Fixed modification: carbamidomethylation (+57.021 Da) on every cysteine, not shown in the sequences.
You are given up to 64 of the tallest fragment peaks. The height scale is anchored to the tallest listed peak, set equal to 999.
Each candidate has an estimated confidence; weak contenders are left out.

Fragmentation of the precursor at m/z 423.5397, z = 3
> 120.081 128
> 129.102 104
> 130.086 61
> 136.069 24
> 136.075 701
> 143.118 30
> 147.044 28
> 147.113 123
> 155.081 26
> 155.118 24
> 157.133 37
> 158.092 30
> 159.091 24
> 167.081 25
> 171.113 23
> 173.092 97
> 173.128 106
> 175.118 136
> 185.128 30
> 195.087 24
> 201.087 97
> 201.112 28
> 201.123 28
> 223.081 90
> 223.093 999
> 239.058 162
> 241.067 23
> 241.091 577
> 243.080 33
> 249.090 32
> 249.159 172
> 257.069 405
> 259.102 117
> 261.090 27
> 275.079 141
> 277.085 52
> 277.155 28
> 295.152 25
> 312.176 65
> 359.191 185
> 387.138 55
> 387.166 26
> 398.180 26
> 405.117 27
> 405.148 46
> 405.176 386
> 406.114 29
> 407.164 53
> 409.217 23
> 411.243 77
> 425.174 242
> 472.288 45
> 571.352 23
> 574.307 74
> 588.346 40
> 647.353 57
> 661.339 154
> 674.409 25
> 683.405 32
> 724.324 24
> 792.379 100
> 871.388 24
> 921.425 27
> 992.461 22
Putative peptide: YLAEMSYVHR
Probability correct: 99%
Close rivals: none close
Calculated mass: 1267.6019 Da | Matched intensity: 24% | Cleavages seen: 8 of 9 | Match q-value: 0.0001 | Residues the ladder does not order: Y1-L2
Fragment annotation: 136.075 is immonium Y; 249.159 is a2; 661.339 is y5; 175.118 is y1; 792.379 is y6; 411.243 is y3; 574.307 is y4; 312.176 is y2; 158.092 is y1-NH3; 277.155 is b2; 921.425 is y7; 295.152 is y2-NH3; 992.461 is y8

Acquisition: The sample was prepared from Homo sapiens. Enzymatic digestion was performed using trypsin. These are HCD spectra acquired on Q Exactive HF.